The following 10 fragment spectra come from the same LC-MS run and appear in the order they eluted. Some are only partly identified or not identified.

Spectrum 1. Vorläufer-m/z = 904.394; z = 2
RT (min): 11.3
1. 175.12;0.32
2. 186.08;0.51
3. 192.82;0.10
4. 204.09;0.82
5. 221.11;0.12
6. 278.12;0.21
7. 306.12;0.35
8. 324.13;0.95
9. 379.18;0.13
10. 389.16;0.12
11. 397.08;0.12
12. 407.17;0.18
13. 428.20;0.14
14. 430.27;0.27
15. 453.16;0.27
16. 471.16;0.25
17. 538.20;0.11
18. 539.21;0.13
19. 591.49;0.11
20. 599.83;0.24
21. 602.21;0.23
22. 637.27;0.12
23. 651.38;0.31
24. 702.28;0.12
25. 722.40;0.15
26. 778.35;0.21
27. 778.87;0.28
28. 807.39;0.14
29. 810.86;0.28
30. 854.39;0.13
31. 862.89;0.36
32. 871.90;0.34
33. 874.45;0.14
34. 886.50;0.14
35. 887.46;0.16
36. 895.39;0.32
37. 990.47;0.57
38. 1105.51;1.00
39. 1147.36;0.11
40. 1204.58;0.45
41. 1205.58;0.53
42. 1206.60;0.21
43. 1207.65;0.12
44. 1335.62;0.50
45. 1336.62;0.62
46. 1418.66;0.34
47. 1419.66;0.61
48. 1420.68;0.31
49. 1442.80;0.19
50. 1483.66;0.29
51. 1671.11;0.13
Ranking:
* EGHM[Oxidation]MVDSNTEEGVVR at M+2	high
Assigned peaks:
175.12  y(1)
306.12  b(3)-H2O
324.13  b(3)
407.17  b(4)-CH4SO
430.27  y(4)
453.16  b(4)-H2O
471.16  b(4)
538.20  b(5)-CH4SO
602.21  b(5)
637.27  b(6)-CH4SO
990.47  y(9)
1105.51  y(10)
1204.58  y(11)
1205.58  y(11) iso1
1335.62  y(12)
1336.62  y(12) iso1
1418.66  y(13)-CH4SO
1419.66  y(13)-CH4SO iso1

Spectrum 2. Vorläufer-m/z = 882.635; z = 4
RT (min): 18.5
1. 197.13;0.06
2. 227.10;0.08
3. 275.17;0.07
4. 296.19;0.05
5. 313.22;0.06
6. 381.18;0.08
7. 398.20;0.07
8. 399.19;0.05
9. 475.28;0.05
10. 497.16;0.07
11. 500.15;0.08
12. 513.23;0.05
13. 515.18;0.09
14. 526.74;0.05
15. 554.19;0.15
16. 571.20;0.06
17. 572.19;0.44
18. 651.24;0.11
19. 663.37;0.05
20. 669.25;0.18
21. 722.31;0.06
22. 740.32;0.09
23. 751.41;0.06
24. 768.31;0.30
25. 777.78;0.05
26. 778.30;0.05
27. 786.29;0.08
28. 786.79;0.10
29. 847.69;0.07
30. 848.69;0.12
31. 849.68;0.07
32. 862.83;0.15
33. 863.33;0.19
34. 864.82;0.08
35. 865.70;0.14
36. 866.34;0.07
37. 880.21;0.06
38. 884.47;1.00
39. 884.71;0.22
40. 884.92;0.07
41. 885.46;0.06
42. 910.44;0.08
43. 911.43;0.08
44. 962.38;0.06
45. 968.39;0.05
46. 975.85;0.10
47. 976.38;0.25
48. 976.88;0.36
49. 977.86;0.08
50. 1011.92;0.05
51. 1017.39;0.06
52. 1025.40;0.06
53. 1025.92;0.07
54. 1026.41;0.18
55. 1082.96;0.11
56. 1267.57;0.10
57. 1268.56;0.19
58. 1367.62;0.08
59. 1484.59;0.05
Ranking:
* C[Carbamidomethyl]SHDAAMSQN[Deamidated]HQDSPGPEVIVNNQC[Carbamidomethyl]STSSLQK	low
* C[Carbamidomethyl]SHDAAMSQNHQ[Deamidated]DSPGPEVIVNNQC[Carbamidomethyl]STSSLQK	very low
* C[Carbamidomethyl]SHDAAMSQ[Deamidated]NHQDSPGPEVIVNNQC[Carbamidomethyl]STSSLQK	very low
* C[Carbamidomethyl]SHDAAMSQNHQDSPGPEVIVN[Deamidated]NQC[Carbamidomethyl]STSSLQK	very low
These differ only in where the modification sits.
Assigned peaks (best match):
275.17  y(2)
475.28  y(4)
500.15  b(4)
571.20  b(5)
663.37  y(6)
862.83  b(16)^2
863.33  b(16)^2 iso1
910.44  y(8)
975.85  b(18)^2
1025.40  b(19)^2

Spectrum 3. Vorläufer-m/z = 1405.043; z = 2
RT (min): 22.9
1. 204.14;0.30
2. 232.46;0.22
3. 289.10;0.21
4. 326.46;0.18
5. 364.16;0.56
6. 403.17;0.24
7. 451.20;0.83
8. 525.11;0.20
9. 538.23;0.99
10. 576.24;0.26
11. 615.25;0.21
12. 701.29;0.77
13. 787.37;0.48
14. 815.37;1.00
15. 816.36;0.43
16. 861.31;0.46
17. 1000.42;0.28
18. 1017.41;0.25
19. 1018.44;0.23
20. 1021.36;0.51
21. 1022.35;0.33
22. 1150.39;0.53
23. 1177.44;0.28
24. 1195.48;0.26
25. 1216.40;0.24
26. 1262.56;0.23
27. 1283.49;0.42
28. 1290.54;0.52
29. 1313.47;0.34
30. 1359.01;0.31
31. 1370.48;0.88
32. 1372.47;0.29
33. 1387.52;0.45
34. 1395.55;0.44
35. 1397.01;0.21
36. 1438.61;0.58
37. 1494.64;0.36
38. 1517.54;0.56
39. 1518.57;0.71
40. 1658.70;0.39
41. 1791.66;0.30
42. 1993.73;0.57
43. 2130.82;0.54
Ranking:
* NKC[Carbamidomethyl]QFHSDC[Carbamidomethyl]IFGYEC[Carbamidomethyl]C[Carbamidomethyl]YSSC[Carbamidomethyl]GK at M+2	very high
Assigned peaks:
204.14  y(2)
289.10  internal-C[Carbamidomethyl]Q
364.16  y(3)
403.17  b(3)
451.20  y(4)
538.23  y(5)
701.29  y(6)
787.37  a(6)
815.37  b(6)
861.31  y(7)
1017.41  b(8)
1021.36  y(8)
1150.39  y(9)
1177.44  b(9)
1290.54  b(10)
1313.47  y(10)
1370.48  y(11)
1395.55  precursor-NH3^2
1494.64  b(12)
1517.54  y(12)

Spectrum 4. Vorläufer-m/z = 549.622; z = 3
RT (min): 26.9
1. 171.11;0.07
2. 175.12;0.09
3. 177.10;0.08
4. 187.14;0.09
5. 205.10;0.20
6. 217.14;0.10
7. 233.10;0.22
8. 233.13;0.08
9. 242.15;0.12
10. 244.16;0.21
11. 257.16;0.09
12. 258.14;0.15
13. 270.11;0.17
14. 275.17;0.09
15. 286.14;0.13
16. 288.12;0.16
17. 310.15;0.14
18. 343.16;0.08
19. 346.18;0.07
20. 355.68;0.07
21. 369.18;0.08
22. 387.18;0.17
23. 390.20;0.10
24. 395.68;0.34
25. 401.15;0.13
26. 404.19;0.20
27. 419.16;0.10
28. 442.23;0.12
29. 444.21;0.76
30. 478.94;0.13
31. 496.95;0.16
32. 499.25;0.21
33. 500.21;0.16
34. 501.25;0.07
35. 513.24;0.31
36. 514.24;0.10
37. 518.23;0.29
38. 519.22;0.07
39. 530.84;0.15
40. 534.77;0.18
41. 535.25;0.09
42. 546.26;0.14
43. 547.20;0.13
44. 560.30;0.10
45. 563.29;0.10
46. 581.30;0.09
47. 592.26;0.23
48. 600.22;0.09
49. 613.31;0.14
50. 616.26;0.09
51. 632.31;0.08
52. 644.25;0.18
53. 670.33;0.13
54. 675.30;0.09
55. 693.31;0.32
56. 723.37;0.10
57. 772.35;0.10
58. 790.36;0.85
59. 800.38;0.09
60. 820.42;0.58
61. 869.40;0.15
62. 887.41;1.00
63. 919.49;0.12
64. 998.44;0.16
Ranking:
* FGTITAHVPYGIN[Deamidated]QK	high
Assigned peaks:
177.10  a(2)
205.10  b(2)
257.16  y(2)-H2O
258.14  y(2)-NH3
275.17  y(2)
355.68  b(7)-H2O^2
390.20  y(3)
560.30  y(5)
723.37  y(6)
820.42  y(7)
919.49  y(8)

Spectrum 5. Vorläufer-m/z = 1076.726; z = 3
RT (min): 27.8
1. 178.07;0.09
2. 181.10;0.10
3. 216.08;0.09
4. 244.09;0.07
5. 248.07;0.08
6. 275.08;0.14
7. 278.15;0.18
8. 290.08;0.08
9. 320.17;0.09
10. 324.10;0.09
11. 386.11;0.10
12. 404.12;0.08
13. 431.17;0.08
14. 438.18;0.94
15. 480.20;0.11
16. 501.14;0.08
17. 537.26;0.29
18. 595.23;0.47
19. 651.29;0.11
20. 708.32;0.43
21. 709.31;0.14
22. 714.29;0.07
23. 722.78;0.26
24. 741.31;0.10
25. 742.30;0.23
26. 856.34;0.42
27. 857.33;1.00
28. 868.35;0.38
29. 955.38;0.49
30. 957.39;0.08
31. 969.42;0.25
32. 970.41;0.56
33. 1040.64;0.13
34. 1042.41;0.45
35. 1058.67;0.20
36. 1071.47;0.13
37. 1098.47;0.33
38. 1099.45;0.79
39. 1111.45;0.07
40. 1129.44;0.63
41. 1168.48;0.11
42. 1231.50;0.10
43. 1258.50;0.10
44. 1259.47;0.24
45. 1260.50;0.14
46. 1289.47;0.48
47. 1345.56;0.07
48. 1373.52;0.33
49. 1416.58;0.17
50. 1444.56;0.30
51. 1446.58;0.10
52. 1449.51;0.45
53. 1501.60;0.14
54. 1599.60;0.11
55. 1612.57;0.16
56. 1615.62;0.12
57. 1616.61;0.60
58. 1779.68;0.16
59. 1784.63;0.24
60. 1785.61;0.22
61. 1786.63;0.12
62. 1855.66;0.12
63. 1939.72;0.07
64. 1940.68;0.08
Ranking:
* RYC[Carbamidomethyl]N[Deamidated]FDIEC[Carbamidomethyl]NAGDYC[Carbamidomethyl]C[Carbamidomethyl]SSSC[Carbamidomethyl]GNVC[Carbamidomethyl]MK	very high
Assigned peaks:
244.09  internal-AGD
248.07  internal-C[Carbamidomethyl]S
275.08  internal-C[Carbamidomethyl]N
278.15  y(2)
290.08  internal-EC[Carbamidomethyl]
320.17  b(2)
324.10  internal-YC[Carbamidomethyl]
386.11  internal-EC[Carbamidomethyl]N-H2O
404.12  internal-EC[Carbamidomethyl]N
438.18  y(3)
480.20  b(3)
537.26  y(4)
595.23  b(4)
651.29  y(5)
708.32  y(6)
722.78  b(11)^2
742.30  b(5)
857.33  b(6)
868.35  y(7)
955.38  y(8)
970.41  b(7)
1042.41  y(9)
1099.45  b(8)
1111.45  y(10)-H2O
1129.44  y(10)
1231.50  a(9)
1259.47  b(9)
1289.47  y(11)
1373.52  b(10)
1444.56  b(11)
1449.51  y(12)
1501.60  b(12)
1599.60  b(13)-NH3
1612.57  y(13)
1616.61  b(13)
1779.68  b(14)
1784.63  y(15)
1855.66  y(16)
1939.72  b(15)

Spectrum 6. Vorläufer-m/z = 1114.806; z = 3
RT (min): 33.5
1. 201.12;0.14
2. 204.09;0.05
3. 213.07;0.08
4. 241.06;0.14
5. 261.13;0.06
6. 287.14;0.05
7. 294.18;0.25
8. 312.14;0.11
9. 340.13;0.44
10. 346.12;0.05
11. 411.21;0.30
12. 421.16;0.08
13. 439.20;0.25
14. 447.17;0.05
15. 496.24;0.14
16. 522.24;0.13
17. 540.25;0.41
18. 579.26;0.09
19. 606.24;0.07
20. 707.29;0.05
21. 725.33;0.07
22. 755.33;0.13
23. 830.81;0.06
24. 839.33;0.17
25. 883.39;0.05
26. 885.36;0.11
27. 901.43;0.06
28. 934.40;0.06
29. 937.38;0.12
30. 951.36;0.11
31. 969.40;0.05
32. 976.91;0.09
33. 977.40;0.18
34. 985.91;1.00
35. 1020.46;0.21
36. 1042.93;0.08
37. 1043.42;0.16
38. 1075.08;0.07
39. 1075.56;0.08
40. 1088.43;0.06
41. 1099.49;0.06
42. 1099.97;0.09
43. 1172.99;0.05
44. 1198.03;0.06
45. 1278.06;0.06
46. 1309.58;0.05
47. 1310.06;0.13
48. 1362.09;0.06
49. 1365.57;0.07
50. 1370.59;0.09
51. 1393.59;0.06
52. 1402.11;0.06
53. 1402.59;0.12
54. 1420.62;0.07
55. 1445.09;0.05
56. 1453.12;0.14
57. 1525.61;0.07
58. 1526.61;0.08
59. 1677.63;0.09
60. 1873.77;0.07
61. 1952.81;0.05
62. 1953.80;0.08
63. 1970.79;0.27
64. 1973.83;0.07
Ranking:
* C[Pyro-carbamidomethyl]PVVTGQC[Carbamidomethyl]LM[Oxidation]LNPPNHC[Carbamidomethyl]ETDHQC[Carbamidomethyl]VSDFK	moderate
Assigned peaks:
201.12  internal-VT
213.07  a(2)
241.06  b(2)
261.13  internal-LM[Oxidation]
287.14  internal-TGQ
294.18  y(2)
312.14  a(3)
340.13  b(3)
346.12  internal-GQC[Carbamidomethyl]
411.21  a(4)
421.16  internal-C[Carbamidomethyl]LM[Oxidation]
439.20  b(4)
447.17  internal-TGQC[Carbamidomethyl]
496.24  y(4)
522.24  b(5)-H2O
540.25  b(5)
579.26  b(6)-H2O
725.33  b(7)
755.33  y(6)
883.39  y(7)
885.36  b(8)
937.38  y(15)^2
976.91  y(16)-H2O^2
977.40  y(16)-NH3^2
985.91  y(16)^2
1020.46  y(8)
1042.93  y(17)^2
1172.99  y(19)^2
1365.57  y(11)
1525.61  y(12)
1526.61  y(12) iso1
1873.77  y(15)
1952.81  y(16)-H2O
1953.80  y(16)-NH3

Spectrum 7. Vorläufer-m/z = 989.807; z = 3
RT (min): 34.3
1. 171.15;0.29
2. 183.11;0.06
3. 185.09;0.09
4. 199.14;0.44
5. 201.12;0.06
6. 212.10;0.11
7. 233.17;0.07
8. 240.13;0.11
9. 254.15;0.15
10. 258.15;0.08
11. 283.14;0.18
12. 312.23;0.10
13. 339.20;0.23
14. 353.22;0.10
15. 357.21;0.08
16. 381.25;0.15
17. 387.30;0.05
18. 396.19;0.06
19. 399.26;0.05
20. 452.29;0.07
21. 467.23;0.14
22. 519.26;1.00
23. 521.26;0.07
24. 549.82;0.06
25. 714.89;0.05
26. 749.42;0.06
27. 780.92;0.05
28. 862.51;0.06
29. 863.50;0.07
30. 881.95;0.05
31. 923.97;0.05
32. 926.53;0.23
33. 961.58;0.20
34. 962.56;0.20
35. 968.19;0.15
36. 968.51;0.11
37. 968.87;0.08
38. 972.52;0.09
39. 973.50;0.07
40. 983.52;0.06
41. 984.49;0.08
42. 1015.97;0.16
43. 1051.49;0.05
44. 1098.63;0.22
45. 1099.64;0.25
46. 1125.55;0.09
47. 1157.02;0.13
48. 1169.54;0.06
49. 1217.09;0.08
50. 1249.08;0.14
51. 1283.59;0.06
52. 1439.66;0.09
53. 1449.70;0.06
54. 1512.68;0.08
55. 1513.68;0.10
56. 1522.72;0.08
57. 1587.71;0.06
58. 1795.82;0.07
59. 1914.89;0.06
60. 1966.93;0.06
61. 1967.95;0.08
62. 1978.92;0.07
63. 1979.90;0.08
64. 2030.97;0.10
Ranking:
* VVISAPSPNAPTFVM[Oxidation]GVNEKDYDPGSMK at M+1	high
Assigned peaks:
171.15  a(2)
199.14  b(2)
283.14  internal-PNA
312.23  b(3)
381.25  b(4)-H2O
396.19  internal-PSPN
399.26  b(4)
452.29  b(5)-H2O
467.23  internal-PSPNA
519.26  y(5)
1015.97  y(18)^2
1051.49  y(19)^2
1157.02  y(21)^2
1249.08  y(23)^2
1439.66  y(13)
1966.93  y(18)-CH4SO
1967.95  y(18)-CH4SO iso1

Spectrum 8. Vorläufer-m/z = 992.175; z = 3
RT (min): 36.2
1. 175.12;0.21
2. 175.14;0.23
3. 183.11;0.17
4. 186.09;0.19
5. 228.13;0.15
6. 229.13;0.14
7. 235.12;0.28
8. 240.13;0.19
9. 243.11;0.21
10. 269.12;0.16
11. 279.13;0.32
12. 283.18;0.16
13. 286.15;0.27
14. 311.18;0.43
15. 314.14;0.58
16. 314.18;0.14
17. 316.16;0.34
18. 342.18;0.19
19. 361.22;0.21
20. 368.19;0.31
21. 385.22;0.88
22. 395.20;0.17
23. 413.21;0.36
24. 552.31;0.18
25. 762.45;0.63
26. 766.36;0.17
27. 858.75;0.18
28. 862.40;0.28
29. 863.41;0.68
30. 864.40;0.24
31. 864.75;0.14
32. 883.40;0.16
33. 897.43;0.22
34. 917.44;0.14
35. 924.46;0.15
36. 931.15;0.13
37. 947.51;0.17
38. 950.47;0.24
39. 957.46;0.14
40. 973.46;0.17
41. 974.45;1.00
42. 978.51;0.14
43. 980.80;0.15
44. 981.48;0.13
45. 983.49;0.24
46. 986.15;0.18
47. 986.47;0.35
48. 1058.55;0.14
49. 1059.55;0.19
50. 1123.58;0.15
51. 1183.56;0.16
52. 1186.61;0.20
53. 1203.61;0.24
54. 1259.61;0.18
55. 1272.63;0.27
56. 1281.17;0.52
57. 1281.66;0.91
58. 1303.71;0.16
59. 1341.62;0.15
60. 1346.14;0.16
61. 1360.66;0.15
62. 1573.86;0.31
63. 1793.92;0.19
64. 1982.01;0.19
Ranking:
* AGGAGVPAFYTSTGYGTLVQQGGAPIKYNK at M+1	high
Assigned peaks:
186.09  b(3)
228.13  internal-AGV
243.11  internal-QGG
286.15  a(5)
314.14  b(5)
316.16  internal-PAF
385.22  a(6)
395.20  b(6)-H2O
413.21  b(6)
552.31  y(4)
762.45  y(6)
986.15  precursor-NH3^3
1058.55  y(10)-NH3
1059.55  y(10)-NH3 iso1
1123.58  y(21)^2
1186.61  y(11)-NH3
1272.63  y(24)-NH3^2
1281.17  y(24)^2
1281.66  y(24)^2 iso1
1573.86  y(15)
1982.01  y(19)

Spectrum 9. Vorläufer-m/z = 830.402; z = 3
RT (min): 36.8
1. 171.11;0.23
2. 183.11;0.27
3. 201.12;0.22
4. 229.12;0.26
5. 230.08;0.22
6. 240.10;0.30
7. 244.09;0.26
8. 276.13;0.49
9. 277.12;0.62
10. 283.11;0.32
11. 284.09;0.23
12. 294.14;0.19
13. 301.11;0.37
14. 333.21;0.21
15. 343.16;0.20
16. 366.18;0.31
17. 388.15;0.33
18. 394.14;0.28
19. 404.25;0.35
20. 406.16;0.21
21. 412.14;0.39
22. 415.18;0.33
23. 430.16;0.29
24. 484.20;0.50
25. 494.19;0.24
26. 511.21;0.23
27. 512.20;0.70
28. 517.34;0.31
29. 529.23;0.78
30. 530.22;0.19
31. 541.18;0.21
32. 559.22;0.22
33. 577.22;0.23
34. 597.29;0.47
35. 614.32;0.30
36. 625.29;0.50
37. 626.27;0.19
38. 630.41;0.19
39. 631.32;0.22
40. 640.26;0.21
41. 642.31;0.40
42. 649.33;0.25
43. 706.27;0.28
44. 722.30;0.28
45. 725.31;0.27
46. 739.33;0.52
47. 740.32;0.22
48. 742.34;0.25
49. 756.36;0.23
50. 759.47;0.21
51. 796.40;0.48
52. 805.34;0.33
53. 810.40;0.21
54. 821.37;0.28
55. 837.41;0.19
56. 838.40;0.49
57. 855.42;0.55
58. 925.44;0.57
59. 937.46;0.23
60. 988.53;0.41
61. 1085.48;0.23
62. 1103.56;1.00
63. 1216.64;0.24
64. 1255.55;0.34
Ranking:
* EVHPSVFEC[Carbamidomethyl]STLDNN[Deamidated]EIIASVK	low
* EVHPSVFEC[Carbamidomethyl]STLDN[Deamidated]NEIIASVK	very low
These differ only in where the modification sits.
Assigned peaks (best match):
201.12  a(2)
229.12  b(2)
333.21  y(3)
343.16  internal-LDN
366.18  b(3)
404.25  y(4)
517.34  y(5)
630.41  y(6)
631.32  b(6)-H2O
649.33  b(6)
796.40  b(7)
838.40  y(15)-H2O^2
925.44  b(8)
988.53  y(9)
1085.48  b(9)
1103.56  y(10)
1216.64  y(11)
1255.55  b(11)-H2O

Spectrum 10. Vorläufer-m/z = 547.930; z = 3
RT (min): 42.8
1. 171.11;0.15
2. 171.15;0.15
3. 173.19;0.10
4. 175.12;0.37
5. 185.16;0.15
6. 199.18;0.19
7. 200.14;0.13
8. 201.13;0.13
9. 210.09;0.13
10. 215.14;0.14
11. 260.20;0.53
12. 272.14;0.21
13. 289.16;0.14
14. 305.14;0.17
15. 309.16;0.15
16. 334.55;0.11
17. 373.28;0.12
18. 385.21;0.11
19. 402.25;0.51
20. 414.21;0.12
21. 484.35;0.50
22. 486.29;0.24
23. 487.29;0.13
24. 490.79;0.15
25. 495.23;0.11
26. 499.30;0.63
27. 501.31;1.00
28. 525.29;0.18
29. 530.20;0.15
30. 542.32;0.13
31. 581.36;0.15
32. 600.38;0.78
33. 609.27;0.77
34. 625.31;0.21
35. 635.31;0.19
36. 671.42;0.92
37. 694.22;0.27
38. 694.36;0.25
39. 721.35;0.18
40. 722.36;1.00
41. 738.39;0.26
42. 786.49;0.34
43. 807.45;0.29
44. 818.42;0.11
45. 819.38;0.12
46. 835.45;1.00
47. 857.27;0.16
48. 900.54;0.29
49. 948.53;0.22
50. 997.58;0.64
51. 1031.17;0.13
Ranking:
* MSC[Carbamidomethyl]AEDYLAVVLNR at M+1	very high
Assigned peaks:
175.12  y(1)
272.14  y(2)-NH3
289.16  y(2)
385.21  y(3)-NH3
402.25  y(3)
501.31  y(4)
600.38  y(5)
671.42  y(6)
694.22  b(6)
857.27  b(7)

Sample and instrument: In terms of species, the sample is from Mustela nigripes. Semen from wild and captive black-footed ferrets kept on different diets (wild prairie dog diet, control horsemeat diet, vitamin E supplemented diet, carcass diet) was profiled by proteomics and transcriptomics to explore links between diet, captivity and fertility. For proteomics, semen from animals of the same diet group was pooled because protein amounts were small. Sample details: material: semen (pooled by diet group); method: C18 nanoLC 60 min, Orbitrap Exploris 480, data-dependent acquisition. The proteins had been digested by trypsin.